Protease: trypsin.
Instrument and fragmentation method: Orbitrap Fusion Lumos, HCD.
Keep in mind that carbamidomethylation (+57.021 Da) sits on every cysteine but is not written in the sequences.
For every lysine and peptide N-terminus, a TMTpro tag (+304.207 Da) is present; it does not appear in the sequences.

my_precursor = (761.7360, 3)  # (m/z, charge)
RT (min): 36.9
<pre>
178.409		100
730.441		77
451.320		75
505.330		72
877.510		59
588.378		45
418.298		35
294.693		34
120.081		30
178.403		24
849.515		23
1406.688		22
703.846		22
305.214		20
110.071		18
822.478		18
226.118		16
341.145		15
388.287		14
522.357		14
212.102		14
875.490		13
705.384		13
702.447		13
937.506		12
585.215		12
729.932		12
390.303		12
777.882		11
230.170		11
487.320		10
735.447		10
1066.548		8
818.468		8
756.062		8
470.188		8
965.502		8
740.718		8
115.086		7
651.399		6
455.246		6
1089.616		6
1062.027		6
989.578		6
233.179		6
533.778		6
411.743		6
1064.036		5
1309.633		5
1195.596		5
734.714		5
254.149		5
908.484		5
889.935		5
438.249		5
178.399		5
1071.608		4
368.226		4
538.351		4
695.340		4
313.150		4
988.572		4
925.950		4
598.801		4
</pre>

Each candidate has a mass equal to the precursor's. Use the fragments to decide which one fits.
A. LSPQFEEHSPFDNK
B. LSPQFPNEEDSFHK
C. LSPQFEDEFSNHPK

Option B, LSPQFPNEEDSFHK. Matched b and y ions stand at 8 for A, 19 for B and 8 for C.

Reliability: 99%
Fragment matches:
110.071	H immonium
120.081	F immonium
212.102	int(PN)
226.118	int(PQ)
294.693	y2++
305.214	cleaved tag
313.150	int(SPQ)
341.145	int(PNE)
368.226	y3++
390.303	a1
411.743	y4++
418.298	b1
451.320	y1
470.188	int(PNEE)
487.320	b2-H2O
505.330	b2
533.778	y6++
585.215	int(PNEED)
588.378	y2
695.340	y9-NH3++
702.447	a4
703.846	y9++
730.441	b4
735.447	y3
756.062	prec-NH3+++
822.478	y4
849.515	a5
877.510	b5
889.935	y12++
937.506	y5
1066.548	y6
1195.596	y7
1309.633	y8
1406.688	y9